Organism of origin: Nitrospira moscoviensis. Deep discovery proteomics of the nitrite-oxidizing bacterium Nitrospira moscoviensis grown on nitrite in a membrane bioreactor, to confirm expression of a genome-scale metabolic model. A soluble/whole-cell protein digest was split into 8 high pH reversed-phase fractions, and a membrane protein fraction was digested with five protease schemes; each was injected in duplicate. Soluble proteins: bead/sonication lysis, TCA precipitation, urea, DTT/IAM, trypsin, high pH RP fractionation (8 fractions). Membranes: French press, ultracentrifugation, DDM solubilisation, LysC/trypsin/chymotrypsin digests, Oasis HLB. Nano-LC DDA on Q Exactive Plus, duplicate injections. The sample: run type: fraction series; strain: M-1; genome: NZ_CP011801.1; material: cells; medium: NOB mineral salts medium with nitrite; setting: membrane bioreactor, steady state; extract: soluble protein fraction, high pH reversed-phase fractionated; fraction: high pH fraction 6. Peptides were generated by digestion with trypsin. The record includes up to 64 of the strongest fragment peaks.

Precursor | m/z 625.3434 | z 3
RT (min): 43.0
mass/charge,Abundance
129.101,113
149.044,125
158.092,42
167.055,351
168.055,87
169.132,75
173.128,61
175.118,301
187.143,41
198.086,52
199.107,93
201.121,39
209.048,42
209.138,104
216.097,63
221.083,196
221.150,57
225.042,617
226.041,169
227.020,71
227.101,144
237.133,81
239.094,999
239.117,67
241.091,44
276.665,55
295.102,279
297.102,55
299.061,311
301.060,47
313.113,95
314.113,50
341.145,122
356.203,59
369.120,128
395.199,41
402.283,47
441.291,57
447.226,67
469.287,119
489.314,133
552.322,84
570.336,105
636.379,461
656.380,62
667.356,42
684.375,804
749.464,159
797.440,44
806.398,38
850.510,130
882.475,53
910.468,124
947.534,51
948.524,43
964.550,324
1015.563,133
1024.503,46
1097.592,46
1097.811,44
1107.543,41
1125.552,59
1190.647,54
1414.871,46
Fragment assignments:
175.118,y1 +R
402.283,y3 +VK
489.314,y4 +S
636.379,y5 +F
749.464,y6 +I
850.510,y7 +T
964.550,y8 +N
1190.647,y10 +PE
356.203,b3 +RQA
469.287,b4 +I
570.336,b5 +T
684.375,b6 +N
910.468,b8 +PE
1024.503,b9 +N
1125.552,b10 +T
158.092,y1-NH3
947.534,y8-NH3
552.322,b5-H2O
276.665,b5-H2O++
667.356,b6-NH3
447.226,b8-NH3++
1107.543,b10-H2O
441.291,a4
656.380,a6
882.475,a8
341.145,int(NPE)
Proposed sequence: RQAITNPENTIFSVKR - near certain, 99%
Modifications: none; Chemical formula: C81H136N26O25; Monoisotopic mass: 1873.0170 Da; Explained intensity: 41%; Protein match: Chaperone protein DnaK (dnaK, A0A0K2GDF1); Measured neutral mass: 1873.008 Da; Order not fixed by the main ion series: R1-A3, P7-E8, V14-K15